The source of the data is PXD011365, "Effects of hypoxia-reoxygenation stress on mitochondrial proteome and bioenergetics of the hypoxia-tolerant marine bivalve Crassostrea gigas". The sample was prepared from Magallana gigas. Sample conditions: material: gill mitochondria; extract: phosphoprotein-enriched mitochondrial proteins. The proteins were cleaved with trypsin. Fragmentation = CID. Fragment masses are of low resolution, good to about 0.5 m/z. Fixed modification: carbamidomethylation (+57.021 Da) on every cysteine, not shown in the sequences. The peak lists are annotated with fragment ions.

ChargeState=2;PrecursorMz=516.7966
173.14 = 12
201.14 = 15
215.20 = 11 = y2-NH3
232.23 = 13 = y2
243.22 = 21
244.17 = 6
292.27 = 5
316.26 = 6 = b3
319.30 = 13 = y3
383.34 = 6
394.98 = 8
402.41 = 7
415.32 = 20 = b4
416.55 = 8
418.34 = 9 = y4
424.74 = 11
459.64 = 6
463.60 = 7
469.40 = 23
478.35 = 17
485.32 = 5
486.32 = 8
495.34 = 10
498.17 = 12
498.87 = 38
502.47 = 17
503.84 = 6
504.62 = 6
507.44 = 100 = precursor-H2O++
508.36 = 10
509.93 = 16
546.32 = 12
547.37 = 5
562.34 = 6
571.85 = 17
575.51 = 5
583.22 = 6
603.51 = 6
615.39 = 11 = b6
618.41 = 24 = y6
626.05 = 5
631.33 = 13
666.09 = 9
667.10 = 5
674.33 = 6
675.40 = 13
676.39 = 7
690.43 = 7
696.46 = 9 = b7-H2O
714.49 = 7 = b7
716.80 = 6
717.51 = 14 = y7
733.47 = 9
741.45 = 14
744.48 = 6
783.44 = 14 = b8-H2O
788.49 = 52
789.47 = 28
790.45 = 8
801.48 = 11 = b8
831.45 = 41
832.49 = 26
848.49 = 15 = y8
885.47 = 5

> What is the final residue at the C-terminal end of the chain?
Arginine (R)

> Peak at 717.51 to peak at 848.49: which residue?
The gap equals 130.98 and corresponds to methionine (M), which has a residue mass of 131.04.

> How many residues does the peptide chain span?
10 residues in total.

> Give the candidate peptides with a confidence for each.
AIMVVTVSGR
Match probability: 0.99